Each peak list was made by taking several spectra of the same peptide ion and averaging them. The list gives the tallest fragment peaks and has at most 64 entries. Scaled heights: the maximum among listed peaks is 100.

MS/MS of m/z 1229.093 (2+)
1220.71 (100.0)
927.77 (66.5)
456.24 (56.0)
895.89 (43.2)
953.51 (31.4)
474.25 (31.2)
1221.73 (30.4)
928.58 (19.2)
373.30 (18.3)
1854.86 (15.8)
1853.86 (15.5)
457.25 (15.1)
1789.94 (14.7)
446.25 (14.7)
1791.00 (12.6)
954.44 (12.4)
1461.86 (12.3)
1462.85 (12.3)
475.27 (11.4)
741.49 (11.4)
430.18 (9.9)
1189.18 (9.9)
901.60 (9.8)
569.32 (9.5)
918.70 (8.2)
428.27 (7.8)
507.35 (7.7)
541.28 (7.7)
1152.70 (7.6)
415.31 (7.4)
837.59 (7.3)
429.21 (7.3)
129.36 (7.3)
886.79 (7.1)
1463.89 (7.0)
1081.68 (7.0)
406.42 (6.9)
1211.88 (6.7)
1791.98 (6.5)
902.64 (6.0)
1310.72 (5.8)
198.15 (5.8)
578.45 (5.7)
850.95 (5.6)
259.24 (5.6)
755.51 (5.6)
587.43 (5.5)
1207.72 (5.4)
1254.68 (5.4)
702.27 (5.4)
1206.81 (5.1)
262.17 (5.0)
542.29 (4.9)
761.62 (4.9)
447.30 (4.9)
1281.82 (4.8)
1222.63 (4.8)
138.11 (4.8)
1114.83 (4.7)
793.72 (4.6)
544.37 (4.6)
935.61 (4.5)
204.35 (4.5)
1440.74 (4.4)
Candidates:
- QFNTIPGLM(ox)EGTAKPDYATC(cam)VK (confidence 90%)
PTMs: oxidation on M9 and carbamidomethylation on C20; Share of listed intensity explained: 34%; Residues the ladder does not order: Q1-I5, P6-E10, G11-T12, P15-Y17, C20-K22
Fragment assignments:
1220.71 (100.0) <none>
927.77 (66.5) <y(17)++>
456.24 (56.0) <none>
895.89 (43.2) <none>
953.51 (31.4) <y(8)>
474.25 (31.2) <b(4)-NH3>
1221.73 (30.4) <none>
928.58 (19.2) <none>
373.30 (18.3) <b(3)-NH3>
1854.86 (15.8) <y(17) isotope>
1853.86 (15.5) <y(17)>
457.25 (15.1) <none>
1789.94 (14.7) <none>
446.25 (14.7) <none>
1791.00 (12.6) <none>
954.44 (12.4) <y(8) isotope>
1461.86 (12.3) <none>
1462.85 (12.3) <none>
475.27 (11.4) <b(4)-NH3 isotope>
741.49 (11.4) <y(6) or b(7)-NH3>
430.18 (9.9) <none>
1189.18 (9.9) <none>
901.60 (9.8) <none>
569.32 (9.5) <none>
918.70 (8.2) <y(17)-H2O++>
428.27 (7.8) <none>
507.35 (7.7) <y(4)>
541.28 (7.7) <none>
1152.70 (7.6) <y(10)>
415.31 (7.4) <none>
837.59 (7.3) <none>
429.21 (7.3) <none>
129.36 (7.3) <none>
886.79 (7.1) <none>
1463.89 (7.0) <none>
1081.68 (7.0) <y(9)>
406.42 (6.9) <y(3)>
1211.88 (6.7) <none>
1791.98 (6.5) <none>
902.64 (6.0) <none>
1310.72 (5.8) <y(12)>
198.15 (5.8) <none>
578.45 (5.7) <y(5)>
850.95 (5.6) <none>
259.24 (5.6) <b(2)-NH3>
755.51 (5.6) <none>
587.43 (5.5) <b(5)-NH3>
1207.72 (5.4) <none>
1254.68 (5.4) <none>
702.27 (5.4) <none>
1206.81 (5.1) <none>
262.17 (5.0) <none>
542.29 (4.9) <none>
761.62 (4.9) <none>
447.30 (4.9) <none>
1281.82 (4.8) <none>
1222.63 (4.8) <none>
138.11 (4.8) <none>
1114.83 (4.7) <none>
793.72 (4.6) <none>
544.37 (4.6) <none>
935.61 (4.5) <y(8)-H2O>
204.35 (4.5) <none>
1440.74 (4.4) <none>

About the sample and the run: Material from Zea mays was analysed. Method used for fragmentation: HCD. Low-resolution MS/MS; allow 0.5 m/z on fragment masses.